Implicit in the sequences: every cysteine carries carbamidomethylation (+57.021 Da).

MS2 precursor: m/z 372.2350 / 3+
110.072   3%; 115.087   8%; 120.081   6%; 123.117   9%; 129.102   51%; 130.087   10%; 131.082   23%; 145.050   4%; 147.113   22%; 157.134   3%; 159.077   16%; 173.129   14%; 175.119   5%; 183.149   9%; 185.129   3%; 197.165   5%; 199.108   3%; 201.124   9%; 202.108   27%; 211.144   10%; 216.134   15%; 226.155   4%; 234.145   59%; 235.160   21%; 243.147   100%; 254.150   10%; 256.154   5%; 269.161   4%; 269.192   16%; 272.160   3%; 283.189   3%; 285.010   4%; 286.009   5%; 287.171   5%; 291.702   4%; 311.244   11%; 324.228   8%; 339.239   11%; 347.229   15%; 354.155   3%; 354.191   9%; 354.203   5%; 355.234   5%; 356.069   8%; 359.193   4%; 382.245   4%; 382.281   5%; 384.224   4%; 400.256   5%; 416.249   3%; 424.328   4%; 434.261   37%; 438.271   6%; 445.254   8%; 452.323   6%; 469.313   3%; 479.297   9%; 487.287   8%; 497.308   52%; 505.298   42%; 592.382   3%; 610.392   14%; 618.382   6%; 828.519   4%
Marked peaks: 147.113: y1 +K | 234.145: y2 +S | 347.229: y3 +L | 434.261: y4 +S | 505.298: y5 +A | 618.382: y6 +L | 828.519: y8 +PL | 159.077: b2 +SA | 287.171: b3 +K | 384.224: b4 +P | 497.308: b5 +L | 610.392: b6 +L | 129.102: y1-H2O | 130.087: y1-NH3 | 216.134: y2-H2O | 416.249: y4-H2O | 487.287: y5-H2O | 269.161: b3-H2O | 479.297: b5-H2O | 592.382: b6-H2O | 131.082: a2 | 469.313: a5 | 157.134: LA-CO internal | 173.129: SL-CO internal | 183.149: PL-CO internal | 185.129: LA internal | 201.124: SL internal | 211.144: PL internal | 226.155: KP internal | 254.150: LAS-H2O internal | 272.160: LAS internal | 324.228: PLL internal | 339.239: KPL internal | 359.193: ASLS internal | 452.323: KPLL internal
Suggested sequence: SAKPLLASLSK 99%
Modified residues: none
Monoisotopic mass: 1113.6758 Da
Precursor error: +6.6 ppm
Matched intensity: 62%
Precursor neutral mass: 1113.683 Da
Residues the ladder does not order: S1-A2

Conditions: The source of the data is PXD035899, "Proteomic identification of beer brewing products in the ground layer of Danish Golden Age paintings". Sample conditions: material: painting ground layer (canvas). The enzyme used for digestion was trypsin. Fragmentation: HCD; instrument: Q Exactive HF.